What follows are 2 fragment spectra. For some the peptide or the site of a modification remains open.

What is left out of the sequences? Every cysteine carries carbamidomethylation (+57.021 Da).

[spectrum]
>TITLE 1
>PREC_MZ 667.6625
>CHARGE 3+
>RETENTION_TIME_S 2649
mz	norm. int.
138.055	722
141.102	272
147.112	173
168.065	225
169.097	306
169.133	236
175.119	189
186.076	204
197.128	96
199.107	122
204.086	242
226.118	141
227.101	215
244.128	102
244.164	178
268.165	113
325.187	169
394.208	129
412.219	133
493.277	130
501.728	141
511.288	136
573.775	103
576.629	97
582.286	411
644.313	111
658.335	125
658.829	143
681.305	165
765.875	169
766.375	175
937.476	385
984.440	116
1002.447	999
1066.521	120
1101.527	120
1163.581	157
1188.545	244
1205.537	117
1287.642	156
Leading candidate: unknown

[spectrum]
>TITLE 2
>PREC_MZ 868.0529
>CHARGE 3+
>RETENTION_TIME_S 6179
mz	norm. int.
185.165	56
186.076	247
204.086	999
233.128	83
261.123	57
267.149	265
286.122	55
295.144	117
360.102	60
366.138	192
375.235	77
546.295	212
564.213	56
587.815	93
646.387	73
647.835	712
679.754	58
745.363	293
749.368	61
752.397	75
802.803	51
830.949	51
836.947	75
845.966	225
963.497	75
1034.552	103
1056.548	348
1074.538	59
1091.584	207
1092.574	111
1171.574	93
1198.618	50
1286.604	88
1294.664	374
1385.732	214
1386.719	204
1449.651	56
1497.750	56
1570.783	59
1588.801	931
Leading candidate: unassigned

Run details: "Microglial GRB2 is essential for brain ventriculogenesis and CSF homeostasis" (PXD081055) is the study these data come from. Species: Mus musculus. Conditions of this sample: material: whole brain; genotype: wild type (Grb2 fl/fl control). Cleaved with trypsin. Instrument used: Q Exactive Plus. Fragmentation used: HCD.